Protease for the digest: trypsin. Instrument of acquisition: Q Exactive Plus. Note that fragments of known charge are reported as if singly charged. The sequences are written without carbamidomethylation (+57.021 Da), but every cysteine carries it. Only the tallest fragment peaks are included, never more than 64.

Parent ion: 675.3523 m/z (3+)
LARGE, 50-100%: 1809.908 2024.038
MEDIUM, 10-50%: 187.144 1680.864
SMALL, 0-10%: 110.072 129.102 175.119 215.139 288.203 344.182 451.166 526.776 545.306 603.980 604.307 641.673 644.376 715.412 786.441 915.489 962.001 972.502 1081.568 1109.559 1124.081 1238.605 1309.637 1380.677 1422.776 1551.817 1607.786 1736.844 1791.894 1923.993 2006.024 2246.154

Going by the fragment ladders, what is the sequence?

Converting the precursor at m/z 675.3523 (3+) to neutral mass gives 2023.035 Da.

y ladder as read from the C-terminus, with water plus a proton (19.018) as the base:
y1 175.119: +156.101 = R
y2 288.203: +113.084 = L/I
y4 545.306: +257.103 = maybe A + W, or C(+57.02) + P, or E + Q; order not shown
y5 644.376: +99.070 = V
y6 715.412: +71.036 = A
y7 786.441: +71.029 = A
y8 915.489: +129.048 = E
y 1422.776: +507.287 = a gap, left open
y 1551.817: +129.041 = E
y 1680.864: +129.047 = E
y 1809.908: +129.044 = E
Beyond the last y ion, up to the whole peptide (MH+): 214.13 = maybe L/I + T; order not shown

Beginning at a proton (1.007), read the b ions from the N-terminus:
b2 215.139: +214.132 = maybe L/I + T; order not shown
b3 344.182: +129.043 = E
b 972.502: +628.320 = a gap, left open
b 1109.559: +137.057 = H
b 1238.605: +129.046 = E
b 1309.637: +71.032 = A
b 1380.677: +71.040 = A
b 1607.786: +227.109 = maybe L/I + N, or Q + V; order not shown
b 1736.844: +129.058 = E
MH+ less water exceeds the last b ion by 269.19, corresponding to maybe L/I + R; order not shown

Between the cleavages of b 972.502 and y 1422.776, by the precursor mass: 370.23 = a gap, left open
Between the cleavages of b 1607.786 and y 545.306, by the precursor mass: 128.04 = Q

These steps get as far as [gap 214.132]EEE[gap 370.23]HEAAVQELR, leaving the gaps open. I and L are not distinguished.

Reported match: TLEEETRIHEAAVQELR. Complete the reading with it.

Gap 214.132 -> TL (214.132)
Gap 370.23 -> TRI (370.233)
Total: 2023.033 Da calculated, 2023.035 Da from the precursor.

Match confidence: 0.99
Fragment assignments: 110.072 -> immonium H; 175.119 -> y1; 187.144 -> a2; 215.139 -> b2; 288.203 -> y2; 344.182 -> b3; 526.776 -> y9++; 545.306 -> y4; 641.673 -> y16+++; 644.376 -> y5; 715.412 -> y6; 786.441 -> y7; 915.489 -> y8; 962.001 -> y16++; 972.502 -> b8; 1081.568 -> a9; 1109.559 -> b9; 1238.605 -> b10; 1309.637 -> b11; 1380.677 -> b12; 1422.776 -> y12; 1551.817 -> y13; 1607.786 -> b14; 1680.864 -> y14; 1736.844 -> b15; 1791.894 -> y15-H2O; 1809.908 -> y15; 2024.038 -> parent